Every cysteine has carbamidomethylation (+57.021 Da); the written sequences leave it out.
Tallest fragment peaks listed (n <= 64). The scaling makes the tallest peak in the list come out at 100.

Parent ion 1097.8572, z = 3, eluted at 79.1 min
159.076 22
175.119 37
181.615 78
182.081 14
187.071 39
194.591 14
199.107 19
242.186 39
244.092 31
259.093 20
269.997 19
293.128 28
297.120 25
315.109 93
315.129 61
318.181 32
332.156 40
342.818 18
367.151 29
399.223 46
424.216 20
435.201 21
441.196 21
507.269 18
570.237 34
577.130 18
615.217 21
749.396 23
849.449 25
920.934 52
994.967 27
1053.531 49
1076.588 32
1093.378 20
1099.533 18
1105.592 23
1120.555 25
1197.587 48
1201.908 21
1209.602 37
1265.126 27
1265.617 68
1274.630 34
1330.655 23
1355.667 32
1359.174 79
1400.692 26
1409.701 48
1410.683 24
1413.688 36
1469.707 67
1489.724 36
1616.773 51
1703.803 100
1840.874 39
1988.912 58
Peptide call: ADQCTGLQGFLIFHSFGGGTGSGFTSLLMER, 90%
Molecular formula: C145H219N39O45S2 | Calculated monoisotopic mass: 3290.5489 Da | Intensity explained: 39% | Bond coverage: 13 of 30 | Observed mass: 3290.550 Da | Stretches of unproven order: A1-D2, C4-Q8, G9-F13, G19-T20, G21-S22, G23-F24, T25-L28, M29-E30
Interpreted peaks: 175.119 is y1, 435.201 is y3, 849.449 is y7, 1053.531 is y9, 1197.587 is y11, 1355.667 is y13, 1469.707 is y15, 1616.773 is y16, 1703.803 is y17, 1840.874 is y18, 920.934 is y18²⁺, 1209.602 is y23²⁺, 187.071 is b2, 315.129 is b3, 1400.692 is y27-NH3²⁺, 297.120 is b3-H2O, 615.217 is b6-H2O, 159.076 is a2, 318.181 is int(GFL)

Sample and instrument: Source species: Drosophila melanogaster. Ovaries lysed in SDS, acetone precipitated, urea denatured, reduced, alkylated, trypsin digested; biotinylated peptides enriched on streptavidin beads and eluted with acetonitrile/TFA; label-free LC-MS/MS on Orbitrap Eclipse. Experimental condition: material: ovary; extract: streptavidin-enriched biotinylated peptides. The digesting enzyme was trypsin. MS instrument: Orbitrap Eclipse | fragmentation: HCD.